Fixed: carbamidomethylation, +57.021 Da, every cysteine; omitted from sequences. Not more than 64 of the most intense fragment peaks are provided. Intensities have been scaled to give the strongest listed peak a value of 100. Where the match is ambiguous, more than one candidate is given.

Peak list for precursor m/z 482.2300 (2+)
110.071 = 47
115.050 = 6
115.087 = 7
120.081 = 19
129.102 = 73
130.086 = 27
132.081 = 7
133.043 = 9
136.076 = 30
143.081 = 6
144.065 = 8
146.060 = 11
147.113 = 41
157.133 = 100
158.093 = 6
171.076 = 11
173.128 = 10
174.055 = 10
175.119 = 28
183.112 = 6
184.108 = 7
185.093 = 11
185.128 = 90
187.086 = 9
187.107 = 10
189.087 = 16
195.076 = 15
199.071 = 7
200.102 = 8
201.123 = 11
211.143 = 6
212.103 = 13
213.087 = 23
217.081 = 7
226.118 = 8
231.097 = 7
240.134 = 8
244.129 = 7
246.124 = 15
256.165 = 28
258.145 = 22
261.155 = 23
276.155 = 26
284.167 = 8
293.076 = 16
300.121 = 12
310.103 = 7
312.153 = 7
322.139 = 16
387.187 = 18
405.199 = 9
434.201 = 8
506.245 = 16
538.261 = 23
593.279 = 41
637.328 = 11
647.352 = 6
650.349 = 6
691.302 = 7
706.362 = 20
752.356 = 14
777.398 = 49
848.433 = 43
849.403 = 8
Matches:
* NPDVSW(+3.99)NK: 0.90
Explained intensity: 23%; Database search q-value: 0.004; Neutral mass: 962.445 Da; Residues whose order the peaks leave open: S5-W6
Annotation:
* 147.113 = y1
* 261.155 = y2
* 538.261 = y4
* 637.328 = y5
* 752.356 = y6
* 849.403 = y7
* 212.103 = b2
* 129.102 = y1-H2O
* 130.086 = y1-NH3
* 244.129 = y2-NH3
* 434.201 = y3-NH3
* 195.076 = b2-NH3
* 310.103 = b3-NH3
* 184.108 = a2

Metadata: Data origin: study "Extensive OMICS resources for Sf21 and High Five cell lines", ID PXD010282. Species listed for the study: Spodoptera frugiperda and Trichoplusia ni. The sample: strain: Sf21; material: cells; extract: tryptic peptides, high pH reversed-phase prefractionated; method: MaxQuant Andromeda peak list, HCD FTMS. Proteins were digested with trypsin. Where isotope peaks gave a fragment's charge, it was converted to its singly charged m/z.